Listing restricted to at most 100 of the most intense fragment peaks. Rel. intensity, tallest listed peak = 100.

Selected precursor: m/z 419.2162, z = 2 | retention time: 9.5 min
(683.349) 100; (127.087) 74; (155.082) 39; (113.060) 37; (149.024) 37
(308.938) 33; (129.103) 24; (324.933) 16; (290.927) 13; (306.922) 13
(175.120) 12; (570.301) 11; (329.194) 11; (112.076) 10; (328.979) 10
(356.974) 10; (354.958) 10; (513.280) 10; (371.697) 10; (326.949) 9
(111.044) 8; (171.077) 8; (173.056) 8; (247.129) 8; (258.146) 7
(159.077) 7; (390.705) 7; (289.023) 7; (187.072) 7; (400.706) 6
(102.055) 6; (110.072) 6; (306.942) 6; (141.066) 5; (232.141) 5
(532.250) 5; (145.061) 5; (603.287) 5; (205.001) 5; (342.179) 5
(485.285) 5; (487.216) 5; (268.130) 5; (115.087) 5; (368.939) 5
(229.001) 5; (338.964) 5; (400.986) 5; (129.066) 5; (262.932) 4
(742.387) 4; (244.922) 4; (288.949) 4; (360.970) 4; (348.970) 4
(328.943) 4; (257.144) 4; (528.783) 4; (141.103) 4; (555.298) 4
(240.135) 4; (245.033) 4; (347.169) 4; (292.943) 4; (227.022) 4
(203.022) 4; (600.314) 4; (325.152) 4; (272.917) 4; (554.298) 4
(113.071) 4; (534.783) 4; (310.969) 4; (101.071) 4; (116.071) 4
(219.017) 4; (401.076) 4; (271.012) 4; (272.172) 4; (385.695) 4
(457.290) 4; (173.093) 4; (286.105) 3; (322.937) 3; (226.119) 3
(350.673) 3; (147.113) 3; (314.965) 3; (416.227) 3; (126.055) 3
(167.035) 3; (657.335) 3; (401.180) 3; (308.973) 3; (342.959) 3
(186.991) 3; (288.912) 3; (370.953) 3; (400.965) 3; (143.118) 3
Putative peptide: GPP[Oxidation]GPSGPR
Confidence: 0.90
Competing matches: none
Chemical formula: C35H56N12O12 | Theoretical neutral mass: 836.4141 Da | Precursor error: +4.5 ppm | Share of listed intensity explained: 35% | Cleavages seen: 8 of 8 | Neutral mass: 836.418 Da | Order not fixed by the main ion series: none
Matched peaks: 127.087 -> a_2, 155.082 -> b_2, 175.120 -> y_1, 240.135 -> a_3, 257.144 -> y_5^2+, 268.130 -> b_3, 272.172 -> y_2, 325.152 -> b_4, 329.194 -> y_3, 342.179 -> y_7^2+, 390.705 -> y_8^2+, 416.227 -> y_4, 513.280 -> y_5, 570.301 -> y_6, 683.349 -> y_7

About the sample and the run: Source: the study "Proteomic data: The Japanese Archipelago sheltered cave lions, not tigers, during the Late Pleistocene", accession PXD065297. Conditions of this sample: organism: Panthera tigris; material: bone; setting: modern museum specimen; extract: ammonium bicarbonate extraction, trypsin digestion. Proteins were proteolysed with trypsin. Fragmentation was carried out by HCD, with Orbitrap Exploris 480 as the instrument.